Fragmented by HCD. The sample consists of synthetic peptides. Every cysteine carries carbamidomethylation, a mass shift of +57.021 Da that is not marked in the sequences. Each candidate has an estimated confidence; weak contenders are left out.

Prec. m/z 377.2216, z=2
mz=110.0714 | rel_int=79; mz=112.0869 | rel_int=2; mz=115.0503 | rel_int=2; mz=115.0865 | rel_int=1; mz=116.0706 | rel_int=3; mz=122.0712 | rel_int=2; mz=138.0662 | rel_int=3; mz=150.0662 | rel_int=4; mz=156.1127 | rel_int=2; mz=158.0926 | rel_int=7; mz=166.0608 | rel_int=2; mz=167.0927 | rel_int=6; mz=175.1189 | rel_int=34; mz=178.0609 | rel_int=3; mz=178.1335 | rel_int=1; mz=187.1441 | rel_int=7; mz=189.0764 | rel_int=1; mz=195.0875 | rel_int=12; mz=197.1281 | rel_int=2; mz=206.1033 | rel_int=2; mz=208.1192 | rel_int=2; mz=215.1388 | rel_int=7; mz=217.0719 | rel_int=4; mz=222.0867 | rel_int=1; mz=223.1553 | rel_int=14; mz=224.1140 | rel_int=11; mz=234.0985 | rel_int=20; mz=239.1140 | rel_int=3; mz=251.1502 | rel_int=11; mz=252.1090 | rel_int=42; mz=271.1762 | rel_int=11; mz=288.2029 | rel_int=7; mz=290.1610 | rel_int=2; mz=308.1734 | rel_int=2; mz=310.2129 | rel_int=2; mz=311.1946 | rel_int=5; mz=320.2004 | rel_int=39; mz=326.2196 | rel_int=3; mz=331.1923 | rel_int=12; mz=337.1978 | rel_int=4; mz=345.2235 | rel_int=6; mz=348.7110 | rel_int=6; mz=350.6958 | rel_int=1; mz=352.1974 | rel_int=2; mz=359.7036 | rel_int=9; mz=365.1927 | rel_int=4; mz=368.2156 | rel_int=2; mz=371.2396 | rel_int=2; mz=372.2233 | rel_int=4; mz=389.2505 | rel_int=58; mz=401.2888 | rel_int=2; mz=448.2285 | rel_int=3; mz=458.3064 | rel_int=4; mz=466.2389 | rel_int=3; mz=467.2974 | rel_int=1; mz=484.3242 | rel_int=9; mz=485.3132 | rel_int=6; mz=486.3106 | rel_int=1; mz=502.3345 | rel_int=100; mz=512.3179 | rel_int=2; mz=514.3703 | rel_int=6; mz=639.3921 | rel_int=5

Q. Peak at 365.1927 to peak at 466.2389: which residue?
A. The residue matching the gap of 101.0462 is threonine (T), residue mass 101.0477.

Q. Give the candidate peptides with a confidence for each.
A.
- GGHLTIR (99%)

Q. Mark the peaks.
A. [(110.07, "Imm-H"), (112.09, "Imm-R-NH3"), (115.05, "b2"), (158.09, "y1-NH3"), (167.09, "internal-GH-CO"), (175.12, "y1"), (187.14, "internal-LT-CO"), (195.09, "internal-GH"), (197.13, "internal-LT-H2O"), (215.14, "internal-LT"), (223.16, "internal-HL-CO"), (224.11, "a3"), (234.10, "b3-H2O"), (251.15, "internal-HL"), (252.11, "b3"), (271.18, "y2-NH3"), (288.20, "y2"), (308.17, "internal-GHL"), (311.19, "y5-H2O++"), (320.20, "y5++"), (337.20, "a4"), (348.71, "y6++"), (352.20, "internal-HLT"), (365.19, "b4"), (368.22, "parent-H2O++"), (371.24, "y3-H2O"), (372.22, "y3-NH3"), (389.25, "y3"), (448.23, "b5-H2O"), (466.24, "b5"), (484.32, "y4-H2O"), (485.31, "y4-NH3"), (502.33, "y4"), (639.39, "y5")]

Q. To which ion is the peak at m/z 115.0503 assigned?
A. The peak at m/z 115.0503 is the ion b2, which here means the first 2 residues (GG), charge 1+.

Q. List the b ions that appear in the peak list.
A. b2, b3, b4 and b5.

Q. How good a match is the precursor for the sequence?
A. The m/z calculates to 377.2219, so the error is -0.9 ppm.